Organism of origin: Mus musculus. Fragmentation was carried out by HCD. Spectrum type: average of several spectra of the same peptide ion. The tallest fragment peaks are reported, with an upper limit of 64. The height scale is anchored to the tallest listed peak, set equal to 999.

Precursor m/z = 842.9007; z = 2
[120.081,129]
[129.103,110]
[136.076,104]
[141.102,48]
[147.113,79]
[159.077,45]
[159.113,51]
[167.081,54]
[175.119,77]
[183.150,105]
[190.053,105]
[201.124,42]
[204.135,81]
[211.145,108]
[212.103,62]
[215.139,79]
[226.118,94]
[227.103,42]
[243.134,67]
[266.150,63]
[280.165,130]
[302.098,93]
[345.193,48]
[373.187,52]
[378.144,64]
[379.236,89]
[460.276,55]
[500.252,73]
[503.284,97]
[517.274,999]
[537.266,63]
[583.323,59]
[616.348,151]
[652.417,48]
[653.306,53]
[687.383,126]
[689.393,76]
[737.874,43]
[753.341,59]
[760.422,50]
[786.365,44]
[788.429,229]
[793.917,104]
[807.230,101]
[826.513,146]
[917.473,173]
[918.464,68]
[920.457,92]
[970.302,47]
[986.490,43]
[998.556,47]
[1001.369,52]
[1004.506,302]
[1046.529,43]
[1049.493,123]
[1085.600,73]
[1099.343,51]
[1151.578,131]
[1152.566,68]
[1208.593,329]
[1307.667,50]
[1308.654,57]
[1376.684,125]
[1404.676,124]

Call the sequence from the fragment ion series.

Taking the precursor at m/z 842.9007 with its charge of 2+, we get a neutral mass of 1683.787 Da.

Here is the y series, read from the C-terminus and starting from water plus a proton (19.018):
y1 175.119: +156.101 = R
y? 517.274: +342.155 = an unassigned stretch
y? 616.348: +99.074 = V
y? 687.383: +71.035 = A
y? 788.429: +101.046 = T
y? 917.473: +129.044 = E
y? 1004.506: +87.033 = S
y? 1151.578: +147.072 = F
y? 1208.593: +57.015 = G
y? 1307.667: +99.074 = V
The last y ion falls 377.13 short of MH+, which corresponds to an unassigned stretch

b series, N-terminal end first, starting from the mass of a proton (1.007):
b2 211.145: +210.138 = a gap, perhaps L/I + P
b3 378.144: +166.999 = S(+79.97)

From these steps alone: <210.138>S(+79.97)VGFSETAV<342.155>R.

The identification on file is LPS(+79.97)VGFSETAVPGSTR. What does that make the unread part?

210.138 Da is LP, whose residues add up to 210.137.
342.155 Da is PGST, whose residues add up to 342.154.
Peptide mass: 1683.787 Da (calculated).

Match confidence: 0.99
Identified fragments: {"517.274": "y5", "1208.593": "y12", "1004.506": "y10", "788.429": "y8", "917.473": "y9", "616.348": "y6", "1151.578": "y11", "280.165": "b3-H3PO4", "120.081": "imm. F", "687.383": "y7", "1376.684": "y14-H3PO4", "211.145": "b2", "183.150": "a2", "793.917": "precursor-H3PO4^2", "379.236": "b4-H3PO4", "175.119": "y1", "500.252": "y5-NH3", "918.464": "y9 iso1", "1152.566": "y11 iso1", "378.144": "b3", "583.323": "b6-H3PO4", "1308.654": "y13 iso1", "1307.667": "y13", "345.193": "y3-H2O", "786.365": "y15^2", "986.490": "y10-H2O"}